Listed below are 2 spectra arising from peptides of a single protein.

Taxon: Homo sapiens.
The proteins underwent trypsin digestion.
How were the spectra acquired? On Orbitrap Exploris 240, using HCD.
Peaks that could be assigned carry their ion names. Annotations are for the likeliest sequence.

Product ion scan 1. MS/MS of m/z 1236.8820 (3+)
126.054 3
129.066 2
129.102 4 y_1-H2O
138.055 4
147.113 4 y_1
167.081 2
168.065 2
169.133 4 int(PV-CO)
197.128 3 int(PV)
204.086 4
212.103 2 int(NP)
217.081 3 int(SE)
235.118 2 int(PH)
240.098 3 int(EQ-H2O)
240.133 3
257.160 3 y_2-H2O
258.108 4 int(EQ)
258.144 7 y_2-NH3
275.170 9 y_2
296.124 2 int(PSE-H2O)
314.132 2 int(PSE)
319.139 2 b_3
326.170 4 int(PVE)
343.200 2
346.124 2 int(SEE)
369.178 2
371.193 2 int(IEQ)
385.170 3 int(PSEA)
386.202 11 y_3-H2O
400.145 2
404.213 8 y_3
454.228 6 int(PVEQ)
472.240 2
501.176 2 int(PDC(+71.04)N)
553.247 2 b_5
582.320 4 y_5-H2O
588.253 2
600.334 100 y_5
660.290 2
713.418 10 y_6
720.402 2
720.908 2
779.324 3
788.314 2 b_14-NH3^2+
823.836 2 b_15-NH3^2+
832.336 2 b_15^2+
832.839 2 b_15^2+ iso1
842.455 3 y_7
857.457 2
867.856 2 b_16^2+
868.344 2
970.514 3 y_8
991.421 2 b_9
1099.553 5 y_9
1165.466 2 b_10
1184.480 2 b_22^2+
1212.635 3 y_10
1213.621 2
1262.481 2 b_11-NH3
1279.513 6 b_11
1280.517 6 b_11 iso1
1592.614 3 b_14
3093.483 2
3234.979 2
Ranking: {"NGFPHPEPDC(+71.04)NPSEAASEESNSEIEQEIPVEQK": "90%"}

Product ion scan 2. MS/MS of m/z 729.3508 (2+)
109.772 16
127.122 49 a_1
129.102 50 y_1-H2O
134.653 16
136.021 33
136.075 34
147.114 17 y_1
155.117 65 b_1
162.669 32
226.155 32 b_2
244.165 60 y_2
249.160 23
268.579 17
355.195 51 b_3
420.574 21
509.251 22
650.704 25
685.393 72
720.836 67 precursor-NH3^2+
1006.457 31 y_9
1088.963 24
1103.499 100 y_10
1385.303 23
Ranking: {"(+26.02)-KAEPSEVDMNSPK": "85%", "something unlisted": "15%"}

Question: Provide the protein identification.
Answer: Nucleolar RNA helicase 2 (DDX21, Q9NR30).

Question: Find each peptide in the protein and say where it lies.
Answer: KAEPSEVDMNSPK (61-73), NGFPHPEPDCNPSEAASEESNSEIEQEIPVEQK (152-184).

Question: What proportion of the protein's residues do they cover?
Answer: A total of 46 of 783 residues (6%).